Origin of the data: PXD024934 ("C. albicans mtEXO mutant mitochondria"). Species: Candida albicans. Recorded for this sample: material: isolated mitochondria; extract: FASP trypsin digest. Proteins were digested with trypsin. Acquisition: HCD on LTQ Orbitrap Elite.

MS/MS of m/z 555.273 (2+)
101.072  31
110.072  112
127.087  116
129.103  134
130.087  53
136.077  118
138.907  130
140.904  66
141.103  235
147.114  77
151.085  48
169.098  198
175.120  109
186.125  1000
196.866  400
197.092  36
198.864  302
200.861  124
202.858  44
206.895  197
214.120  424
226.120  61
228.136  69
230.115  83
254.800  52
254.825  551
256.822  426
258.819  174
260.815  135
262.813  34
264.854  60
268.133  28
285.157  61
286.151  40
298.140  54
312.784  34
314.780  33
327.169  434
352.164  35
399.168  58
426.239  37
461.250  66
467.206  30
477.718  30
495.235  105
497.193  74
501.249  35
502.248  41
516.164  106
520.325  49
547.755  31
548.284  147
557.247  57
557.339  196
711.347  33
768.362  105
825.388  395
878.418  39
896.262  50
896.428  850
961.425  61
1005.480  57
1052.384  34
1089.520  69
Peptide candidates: {"NVAGGYSSAQR": "high"}
Modifications: none
Elemental formula: C45H72N16O17
Bond coverage: 7 of 10
Source protein: Epsin (ENT2, A0A1D8PGB7)
Organism: Candida albicans
Matched peaks: y1 175.120; y4 461.250; y5 548.284; y6 711.347; y7 768.362; y8 825.388; y9 896.428; b2 214.120; b3 285.157; y2-NH3 286.151; y9-H2O 878.418; b2-NH3 197.092; b3-NH3 268.133; a2 186.125; int(VAG) 228.136; imm. Q 101.072; imm. Y 136.077